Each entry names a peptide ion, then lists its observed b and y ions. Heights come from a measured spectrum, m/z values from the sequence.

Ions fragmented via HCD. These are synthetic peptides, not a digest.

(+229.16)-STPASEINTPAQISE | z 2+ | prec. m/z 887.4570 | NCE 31
> 1426.738 7.00 "b12";
> 1298.679 11.00 "b11";
> 1130.589 100.00 "b9";
> 1029.541 50.98 "b8";
> 915.498 52.98 "b7";
> 802.414 60.01 "b6";
> 745.373 7.00 "y7";
> 673.372 13.00 "b5";
> 644.325 50.00 "y6";
> 586.340 18.01 "b4";
> 476.235 9.00 "y4";
> 418.250 25.00 "b2";
> 348.177 8.00 "y3";
> 317.202 5.00 "b1";
> 235.092 22.00 "y2";
> 148.060 6.00 "y1"

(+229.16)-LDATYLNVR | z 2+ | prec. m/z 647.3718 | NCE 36
> 1119.625 11.00 "b8";
> 1020.556 34.01 "b7";
> 951.489 38.99 "y8";
> 906.513 32.01 "b6";
> 836.462 75.98 "y7";
> 793.429 68.02 "b5";
> 765.425 24.00 "y6";
> 664.378 10.00 "y5";
> 630.366 58.98 "b4";
> 529.318 25.00 "b3";
> 501.314 12.00 "y4";
> 458.281 91.02 "b2";
> 343.254 37.01 "b1";
> 274.187 15.00 "y2";
> 175.119 100.00 "y1"

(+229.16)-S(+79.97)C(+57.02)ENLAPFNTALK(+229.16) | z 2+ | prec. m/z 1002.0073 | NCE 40
> 1317.773 2.00 "y10";
> 1203.730 3.00 "y9";
> 1090.646 12.00 "y8";
> 1019.609 52.00 "y7";
> 984.406 7.00 "b6";
> 922.556 7.00 "y6";
> 913.369 10.00 "b5";
> 800.285 17.00 "b4";
> 775.488 14.00 "y5";
> 686.242 4.00 "b3";
> 661.445 20.00 "y4";
> 560.397 29.00 "y3";
> 489.360 50.98 "y2";
> 397.169 15.00 "b1";
> 376.276 100.00 "y1"

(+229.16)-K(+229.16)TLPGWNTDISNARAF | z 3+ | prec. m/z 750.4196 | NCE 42
> 1662.823 2.00 "y15";
> 1448.692 12.00 "y13";
> 1351.639 6.00 "y12";
> 1294.617 3.00 "y11";
> 1108.538 16.00 "y10";
> 994.495 15.00 "y9";
> 955.634 10.00 "b5";
> 893.448 18.99 "y8";
> 801.560 25.00 "b3";
> 778.421 75.98 "y7";
> 736.419 24.00 "b9^2";
> 688.476 37.99 "b2";
> 665.337 35.01 "y6";
> 628.382 16.00 "b7^2";
> 587.428 45.00 "b1";
> 578.305 9.00 "y5";
> 571.360 12.00 "b6^2";
> 478.321 49.00 "b5^2";
> 464.262 13.00 "y4";
> 449.810 6.00 "b4^2";
> 447.227 2.00 "y8^2";
> 401.284 74.02 "b3^2";
> 393.224 9.00 "y3";
> 344.742 100.00 "b2^2";
> 294.218 32.01 "b1^2";
> 237.123 5.00 "y2";
> 166.086 11.00 "y1"

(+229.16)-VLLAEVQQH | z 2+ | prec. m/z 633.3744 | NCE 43
> 982.613 4.00 "b7";
> 854.555 15.00 "b6";
> 755.486 100.00 "b5";
> 626.444 71.00 "b4";
> 555.407 71.00 "b3";
> 442.323 64.99 "b2";
> 329.239 45.00 "b1";
> 284.135 1.00 "y2";
> 156.077 62.01 "y1"

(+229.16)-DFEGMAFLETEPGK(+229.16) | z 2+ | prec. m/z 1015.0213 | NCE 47
> 1140.560 2.00 "b8";
> 1027.476 12.00 "b7";
> 889.483 1.00 "y6";
> 880.407 34.01 "b6";
> 809.370 46.00 "b5";
> 760.440 2.00 "y5";
> 678.330 68.99 "b4";
> 659.393 3.00 "y4";
> 621.308 38.99 "b3";
> 575.321 1.00 "y8^2";
> 530.350 56.98 "y3";
> 492.266 28.00 "b2";
> 433.297 12.00 "y2";
> 376.276 29.00 "y1";
> 345.197 100.00 "b1"

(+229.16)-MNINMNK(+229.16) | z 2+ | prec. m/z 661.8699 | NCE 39
> 962.529 27.03 "y6";
> 947.464 18.92 "b6";
> 848.486 14.87 "y5";
> 833.421 25.68 "b5";
> 735.402 45.95 "y4";
> 702.381 60.79 "b4";
> 621.359 27.03 "y3";
> 588.338 29.74 "b3";
> 490.319 25.68 "y2";
> 475.254 68.90 "b2";
> 376.276 100.00 "y1";
> 361.211 44.60 "b1"

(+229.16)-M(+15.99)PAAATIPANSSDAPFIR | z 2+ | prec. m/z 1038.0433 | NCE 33
> 1698.881 15.00 "y17";
> 1530.791 4.00 "y15";
> 1472.725 2.00 "b13";
> 1459.754 5.00 "y14";
> 1388.717 7.00 "y13";
> 1287.669 7.00 "y12";
> 1174.585 43.99 "y11";
> 1077.532 2.00 "y10";
> 998.554 1.00 "b8";
> 901.501 13.00 "b7";
> 892.452 3.00 "y8";
> 849.944 3.00 "y17^2";
> 805.420 2.00 "y7";
> 788.417 9.00 "b6";
> 718.388 2.00 "y6";
> 687.370 6.00 "b5";
> 616.333 8.00 "b4";
> 603.361 100.00 "y5";
> 587.796 1.00 "y11^2";
> 545.295 5.00 "b3";
> 532.324 14.00 "y4";
> 474.258 1.00 "b2";
> 377.206 60.01 "b1";
> 288.203 2.00 "y2";
> 175.119 15.00 "y1"

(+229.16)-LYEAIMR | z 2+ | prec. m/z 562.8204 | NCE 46
> 819.481 3.00 "b5";
> 782.387 7.00 "y6";
> 706.397 36.01 "b4";
> 635.360 71.00 "b3";
> 619.323 4.00 "y5";
> 506.318 28.00 "b2";
> 490.281 25.00 "y4";
> 419.243 5.00 "y3";
> 343.254 45.00 "b1";
> 306.159 14.00 "y2";
> 175.119 100.00 "y1"

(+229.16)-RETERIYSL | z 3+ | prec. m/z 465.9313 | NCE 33
> 1010.515 10.00 "y8";
> 881.473 18.01 "y7";
> 651.382 16.00 "y5";
> 632.846 26.00 "b8^2";
> 589.330 24.00 "b7^2";
> 451.256 100.00 "b5^2";
> 373.206 14.00 "b4^2";
> 258.161 32.01 "b2^2";
> 219.134 72.02 "y2";
> 193.639 26.00 "b1^2";
> 132.102 77.98 "y1"

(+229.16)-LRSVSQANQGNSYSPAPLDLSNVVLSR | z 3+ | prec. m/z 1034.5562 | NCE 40
> 1721.877 2.00 "b14";
> 1717.912 2.00 "y16";
> 1630.880 6.00 "y15";
> 1471.781 5.00 "b12";
> 1467.817 22.00 "y14";
> 1384.749 6.00 "b11";
> 1380.785 70.02 "y13";
> 1283.732 21.00 "y12";
> 1270.707 9.00 "b10";
> 1213.685 60.01 "b9";
> 1212.695 95.02 "y11";
> 1115.642 23.00 "y10";
> 1085.626 31.01 "b8";
> 1050.555 2.00 "b18^2";
> 1002.558 52.98 "y9";
> 971.584 17.00 "b7";
> 945.487 5.00 "b16^2";
> 909.968 2.00 "b15^2";
> 900.546 17.00 "b6";
> 887.531 100.00 "y8";
> 861.442 14.00 "b14^2";
> 817.926 11.00 "b13^2";
> 774.447 37.99 "y7";
> 772.488 10.00 "b5";
> 736.394 37.01 "b12^2";
> 692.878 68.99 "b11^2";
> 687.415 15.00 "y6";
> 642.370 2.00 "y12^2";
> 635.857 32.01 "b10^2";
> 607.346 36.01 "b9^2";
> 606.851 9.00 "y11^2";
> 586.387 5.00 "b3";
> 573.372 11.00 "y5";
> 543.317 28.00 "b8^2";
> 499.355 7.00 "b2";
> 486.295 12.00 "b7^2";
> 474.303 18.01 "y4";
> 450.777 18.01 "b6^2";
> 386.748 3.00 "b5^2";
> 375.235 13.00 "y3";
> 343.254 7.00 "b1";
> 293.697 2.00 "b3^2";
> 262.151 11.00 "y2";
> 175.119 24.00 "y1"

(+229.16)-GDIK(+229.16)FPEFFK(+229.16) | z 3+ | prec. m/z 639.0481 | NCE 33
> 1043.576 7.00 "y6";
> 1019.629 4.00 "b5";
> 896.508 40.99 "y5";
> 814.976 5.00 "y9^2";
> 799.455 6.00 "y4";
> 770.434 9.00 "b9^2";
> 757.463 56.01 "y8^2";
> 700.921 11.00 "y7^2";
> 696.900 20.00 "b8^2";
> 670.413 33.01 "y3";
> 623.366 71.00 "b7^2";
> 558.845 9.00 "b6^2";
> 523.344 20.00 "y2";
> 515.303 7.00 "b3";
> 510.318 100.00 "b5^2";
> 448.758 7.00 "y5^2";
> 436.784 36.01 "b4^2";
> 402.219 48.00 "b2";
> 376.276 16.00 "y1";
> 287.192 5.00 "b1"

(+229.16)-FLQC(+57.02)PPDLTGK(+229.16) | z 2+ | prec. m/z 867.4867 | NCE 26
> 1357.735 12.00 "y10";
> 1301.676 5.00 "b9";
> 1244.651 14.00 "y9";
> 1200.628 5.00 "b8";
> 1116.592 30.00 "y8";
> 1087.544 36.01 "b7";
> 956.561 100.00 "y7";
> 875.465 3.00 "b5";
> 778.412 89.01 "b4";
> 762.456 3.00 "y5";
> 679.371 1.00 "y10^2";
> 647.429 54.98 "y4";
> 618.381 49.00 "b3";
> 558.800 2.00 "y8^2";
> 534.345 12.00 "y3";
> 490.323 33.01 "b2";
> 478.784 9.00 "y7^2";
> 433.297 17.00 "y2";
> 377.239 32.01 "b1";
> 376.276 8.00 "y1"